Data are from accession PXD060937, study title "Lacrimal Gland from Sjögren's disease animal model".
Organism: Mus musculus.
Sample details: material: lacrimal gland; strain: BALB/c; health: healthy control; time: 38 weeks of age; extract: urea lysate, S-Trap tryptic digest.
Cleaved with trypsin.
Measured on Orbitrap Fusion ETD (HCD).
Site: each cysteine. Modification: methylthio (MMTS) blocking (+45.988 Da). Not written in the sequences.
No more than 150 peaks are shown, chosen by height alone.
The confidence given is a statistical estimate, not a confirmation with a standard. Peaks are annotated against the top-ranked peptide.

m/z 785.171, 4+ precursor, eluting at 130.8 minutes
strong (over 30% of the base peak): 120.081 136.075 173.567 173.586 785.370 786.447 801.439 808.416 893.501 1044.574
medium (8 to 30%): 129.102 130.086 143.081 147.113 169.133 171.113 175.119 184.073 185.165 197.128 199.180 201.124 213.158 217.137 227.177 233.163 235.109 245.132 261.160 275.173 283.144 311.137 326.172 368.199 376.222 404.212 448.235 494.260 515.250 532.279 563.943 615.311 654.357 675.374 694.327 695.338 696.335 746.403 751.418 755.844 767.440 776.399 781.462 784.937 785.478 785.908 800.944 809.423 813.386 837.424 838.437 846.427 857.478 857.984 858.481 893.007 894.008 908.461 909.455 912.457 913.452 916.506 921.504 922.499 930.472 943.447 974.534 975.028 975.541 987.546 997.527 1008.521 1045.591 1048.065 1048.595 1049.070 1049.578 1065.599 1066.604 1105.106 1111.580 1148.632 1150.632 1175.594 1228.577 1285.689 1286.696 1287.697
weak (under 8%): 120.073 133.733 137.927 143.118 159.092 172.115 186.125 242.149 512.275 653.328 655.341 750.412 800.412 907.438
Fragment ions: 147.11 y(1)+, 275.17 y(3)+, 404.21 y(4)+, 532.28 y(5)+, 695.34 y(6)+, 808.42 y(7)+, 921.50 y(8)+, 1148.63 y(10)+, 1285.69 y(11)+, 750.41 y(13)++, 800.94 y(14)++, 857.48 y(15)++, 893.01 y(16)++, 974.53 y(17)++, 1048.07 y(18)++, 245.13 b(2)+, 615.31 b(6)+, 930.47 b(9)+, 129.10 y(1)-H2O+, 130.09 y(1)-NH3+, 201.12 y(2)-NH3+, 515.25 y(5)-NH3+, 813.39 b(8)-H2O+, 912.46 b(9)-H2O+, 217.14 a(2)+, 326.17 PVE internal, 512.28 PVESV internal, 120.08 imm F, 136.08 imm Y, 809.42 y(7)+ isotope, 857.98 y(15)++ isotope, 858.48 y(15)++ 2nd isotope, 922.50 y(8)+ isotope, 975.03 y(17)++ isotope, 1286.70 y(11)+ isotope, 1287.70 y(11)+ 2nd isotope
Top candidate: MLSSPVESVLFYAITTLHNLLLYQEGAK [0.99]
PTMs: none; Formula: C145H229N33O42S; Monoisotopic mass: 3136.6519 Da; Explained intensity: 37%; Organism: Mus musculus; Precursor neutral mass: 3136.655 Da